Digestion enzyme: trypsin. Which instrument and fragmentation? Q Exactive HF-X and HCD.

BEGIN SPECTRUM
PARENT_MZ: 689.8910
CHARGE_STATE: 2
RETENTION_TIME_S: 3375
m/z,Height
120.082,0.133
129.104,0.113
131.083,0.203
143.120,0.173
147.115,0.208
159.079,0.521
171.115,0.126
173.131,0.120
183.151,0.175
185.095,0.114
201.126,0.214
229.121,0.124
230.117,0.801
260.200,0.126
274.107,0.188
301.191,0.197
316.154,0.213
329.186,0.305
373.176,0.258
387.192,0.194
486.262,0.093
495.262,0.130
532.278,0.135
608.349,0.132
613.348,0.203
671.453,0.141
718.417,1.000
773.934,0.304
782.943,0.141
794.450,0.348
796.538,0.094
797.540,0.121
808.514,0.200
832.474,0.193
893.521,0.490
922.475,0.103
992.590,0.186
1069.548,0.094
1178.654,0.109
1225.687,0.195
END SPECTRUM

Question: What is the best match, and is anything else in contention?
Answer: ISDAVVSVLNFSK (secure, 99%)

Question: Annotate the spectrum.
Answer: 120.082 -> F immonium | 129.104 -> y1-H2O | 147.115 -> y1 | 173.131 -> a2 | 201.126 -> b2 | 274.107 -> int. SDA | 316.154 -> b3 | 373.176 -> int. SDAV | 387.192 -> b4 | 486.262 -> b5 | 495.262 -> y4 | 608.349 -> y5 | 794.450 -> y7 | 893.521 -> y8 | 992.590 -> y9 | 1178.654 -> y11

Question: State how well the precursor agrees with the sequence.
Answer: Expected m/z 689.8825; deviation +12.4 ppm.